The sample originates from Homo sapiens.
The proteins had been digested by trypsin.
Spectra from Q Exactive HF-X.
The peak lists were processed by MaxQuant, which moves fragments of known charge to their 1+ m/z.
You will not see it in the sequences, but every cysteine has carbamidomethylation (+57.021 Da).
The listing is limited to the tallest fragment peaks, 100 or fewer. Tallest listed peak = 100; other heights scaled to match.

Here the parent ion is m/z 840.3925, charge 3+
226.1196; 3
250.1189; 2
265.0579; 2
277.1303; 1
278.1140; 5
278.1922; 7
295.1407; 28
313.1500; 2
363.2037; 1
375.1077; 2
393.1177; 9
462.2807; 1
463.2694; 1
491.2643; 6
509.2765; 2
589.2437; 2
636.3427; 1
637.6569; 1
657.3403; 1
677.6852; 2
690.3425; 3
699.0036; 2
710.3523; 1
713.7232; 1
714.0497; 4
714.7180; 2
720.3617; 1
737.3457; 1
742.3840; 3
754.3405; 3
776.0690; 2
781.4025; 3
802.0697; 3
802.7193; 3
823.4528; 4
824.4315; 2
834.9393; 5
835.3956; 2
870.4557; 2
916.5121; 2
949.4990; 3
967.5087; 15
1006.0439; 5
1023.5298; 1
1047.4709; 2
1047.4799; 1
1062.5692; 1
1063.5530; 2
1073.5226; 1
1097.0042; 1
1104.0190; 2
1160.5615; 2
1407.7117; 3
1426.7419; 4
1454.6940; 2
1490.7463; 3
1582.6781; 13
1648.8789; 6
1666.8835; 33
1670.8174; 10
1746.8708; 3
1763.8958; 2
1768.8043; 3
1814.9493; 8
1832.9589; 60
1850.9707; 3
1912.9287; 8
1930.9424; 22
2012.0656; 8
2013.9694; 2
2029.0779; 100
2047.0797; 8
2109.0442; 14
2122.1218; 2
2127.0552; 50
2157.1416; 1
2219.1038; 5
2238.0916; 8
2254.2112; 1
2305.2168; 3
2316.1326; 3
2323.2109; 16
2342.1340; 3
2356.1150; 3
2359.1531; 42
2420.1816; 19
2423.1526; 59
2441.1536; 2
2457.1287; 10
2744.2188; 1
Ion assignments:
* 2029.0779 = y19-H3PO4
* 1832.9589 = y17-H3PO4
* 2127.0552 = y19
* 1666.8835 = y15
* 295.1407 = b3-H3PO4
* 1930.9424 = y17
* 967.5087 = y9
* 2109.0442 = y19-H2O
* 393.1177 = b3
* 2238.0916 = y20-NH3
* 1912.9287 = y17-H2O
* 278.1922 = y2
* 491.2643 = b5-H3PO4
* 1648.8789 = y15-H2O
* 1407.7117 = y13
* 226.1196 = int PQ
* 949.4990 = y9-H2O
* 870.4557 = y8
* 265.0579 = b2
* 1454.6940 = b13-H3PO4
* 313.1500 = int PQS
* 375.1077 = b3-H2O
* 589.2437 = b5
* 2254.2112 = y21-H3PO4
* 2157.1416 = y20-H3PO4
* 636.3427 = y6
* 462.2807 = y4
First choice: S[Phospho]PQPVPS[Phospho]PR[Label:13C(6)]PQSQPPHSSPSPR[Label:13C(6)]
Confidence: 85%
Close rivals: S[Phospho]PQPVPSPR[Label:13C(6)]PQS[Phospho]QPPHSSPSPR[Label:13C(6)] - 15%
These differ only in where the modification sits.
PTMs: phosphorylation on S1, phosphorylation on S7, a heavy SILAC label on R9 and a heavy SILAC label on R22
Molecular formula: C89[13C]12H161N33O38P2
Error: -0.1 ppm
Bond coverage: 10 of 21
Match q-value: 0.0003
Organism: Homo sapiens
Measured neutral mass: 2518.156 Da
Residues whose order the peaks leave open: S1-P2, P4-V5, P6-S7, P8-R9, P10-Q13, P15-H16, P19-S20, P21-R22